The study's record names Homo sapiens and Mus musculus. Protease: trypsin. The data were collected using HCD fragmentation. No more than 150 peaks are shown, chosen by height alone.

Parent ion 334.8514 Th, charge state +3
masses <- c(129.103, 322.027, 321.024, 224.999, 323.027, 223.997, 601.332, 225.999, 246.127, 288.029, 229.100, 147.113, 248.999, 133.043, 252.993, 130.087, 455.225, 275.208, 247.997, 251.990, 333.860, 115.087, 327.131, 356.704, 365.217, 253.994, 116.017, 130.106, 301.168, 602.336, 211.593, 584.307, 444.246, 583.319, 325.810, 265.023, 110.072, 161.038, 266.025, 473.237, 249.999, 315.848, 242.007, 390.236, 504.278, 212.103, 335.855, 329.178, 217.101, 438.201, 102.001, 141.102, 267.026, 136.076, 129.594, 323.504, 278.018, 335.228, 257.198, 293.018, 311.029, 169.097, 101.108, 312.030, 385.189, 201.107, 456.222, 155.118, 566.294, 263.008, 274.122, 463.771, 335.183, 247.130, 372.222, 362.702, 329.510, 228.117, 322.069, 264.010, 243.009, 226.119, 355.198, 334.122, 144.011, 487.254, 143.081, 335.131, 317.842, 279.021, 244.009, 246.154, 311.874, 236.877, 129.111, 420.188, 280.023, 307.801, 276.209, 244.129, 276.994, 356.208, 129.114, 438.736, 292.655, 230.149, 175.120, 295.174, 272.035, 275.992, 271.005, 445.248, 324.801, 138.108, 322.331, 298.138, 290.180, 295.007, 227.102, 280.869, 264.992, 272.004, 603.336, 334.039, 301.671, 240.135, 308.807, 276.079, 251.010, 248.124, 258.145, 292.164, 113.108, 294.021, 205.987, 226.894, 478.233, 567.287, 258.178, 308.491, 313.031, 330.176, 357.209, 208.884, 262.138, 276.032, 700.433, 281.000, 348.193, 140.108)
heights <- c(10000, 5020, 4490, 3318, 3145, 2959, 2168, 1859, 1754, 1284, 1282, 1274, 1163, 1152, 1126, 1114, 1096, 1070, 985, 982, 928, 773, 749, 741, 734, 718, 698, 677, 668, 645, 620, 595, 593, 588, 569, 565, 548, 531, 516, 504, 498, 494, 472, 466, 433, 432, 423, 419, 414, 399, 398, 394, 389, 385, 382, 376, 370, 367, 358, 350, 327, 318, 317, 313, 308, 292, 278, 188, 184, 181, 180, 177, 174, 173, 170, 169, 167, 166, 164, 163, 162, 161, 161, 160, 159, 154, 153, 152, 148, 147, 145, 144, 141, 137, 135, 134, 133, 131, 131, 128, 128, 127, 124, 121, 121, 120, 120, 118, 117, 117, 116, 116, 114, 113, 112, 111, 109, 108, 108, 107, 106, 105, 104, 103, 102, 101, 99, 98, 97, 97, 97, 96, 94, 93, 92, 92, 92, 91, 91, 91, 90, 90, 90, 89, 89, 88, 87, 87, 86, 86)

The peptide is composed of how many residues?
It contains 8 residues.

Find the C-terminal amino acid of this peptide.
Lysine, symbol K.

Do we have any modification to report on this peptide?
Yes: carbamidomethylation on C1.

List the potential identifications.
C(cam)IKPNDKK, 99%

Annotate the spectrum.
  129.103 y(1)-H2O
  601.332 y(5)
  246.127 a(2)
  147.113 y(1)
  133.043 a(1)
  130.087 y(1)-NH3
  455.225 internal KPND
  275.208 y(2)
  327.131 internal PND
  356.704 y(6)-NH3(2+)
  365.217 y(6)(2+)
  301.168 y(5)(2+)
  602.336 y(5) isotope
  584.307 y(5)-NH3
  583.319 y(5)-H2O
  390.236 y(3)
  504.278 y(4)
  329.178 precursor-NH3(3+)
  129.594 y(2)-NH3(2+)
  257.198 y(2)-H2O
  101.108 imm(K)
  385.189 b(3)-NH3
  274.122 b(2)
  247.130 a(2) isotope
  372.222 y(3)-H2O
  329.510 precursor-NH3(3+) isotope
  487.254 y(4)-NH3
  244.129 y(4)-NH3(2+)
  356.208 y(6)-H2O(2+)
  292.655 y(5)-NH3(2+)
  138.108 y(2)(2+)
  603.336 y(5) 2nd isotope
  301.671 y(5)(2+) isotope
  292.164 y(5)-H2O(2+)
  258.178 y(2)-NH3
  357.209 y(6)-NH3(2+) isotope

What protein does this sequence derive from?
Unconventional myosin-Ib (MYO1B, O43795, Homo sapiens), residues 595 to 602 (other genes whose proteins hold it: 3).

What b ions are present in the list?
b2.